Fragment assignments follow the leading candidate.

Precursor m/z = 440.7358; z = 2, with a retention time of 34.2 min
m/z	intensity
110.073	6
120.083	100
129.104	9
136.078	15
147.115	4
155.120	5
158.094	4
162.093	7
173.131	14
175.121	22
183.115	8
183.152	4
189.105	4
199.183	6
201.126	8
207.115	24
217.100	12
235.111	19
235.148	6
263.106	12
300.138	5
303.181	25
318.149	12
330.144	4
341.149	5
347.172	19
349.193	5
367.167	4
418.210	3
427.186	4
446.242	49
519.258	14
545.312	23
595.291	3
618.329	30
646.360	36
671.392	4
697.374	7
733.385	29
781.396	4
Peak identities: 175.121 (y1), 347.172 (y3), 446.242 (y4), 545.312 (y5), 646.360 (y6), 235.111 (b2), 158.094 (y1-NH3), 330.144 (y3-NH3), 217.100 (b2-H2O), 318.149 (b3-H2O), 207.115 (a2), 173.131 (int. TV-CO), 183.115 (int. TV-H2O), 201.126 (int. TV), 120.083 (imm(F))
Proposed peptides:
* FSTVVGDR, almost certain
PTMs: none
Molecular formula: C38H61N11O13
Theoretical neutral mass: 879.4450 Da
Explained intensity: 62%
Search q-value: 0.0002
Source protein: Bifunctional protein GlmU (glmU, A0AB35G1A0)
Measured neutral mass: 879.457 Da

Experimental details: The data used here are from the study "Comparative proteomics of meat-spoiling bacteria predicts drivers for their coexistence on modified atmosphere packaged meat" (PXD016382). Conditions of this sample: material: bacterial cells; medium: meat simulation medium; time: exponential growth phase. Protein cleavage by trypsin. The spectra come from Q Exactive HF-X, and fragmentation was by HCD.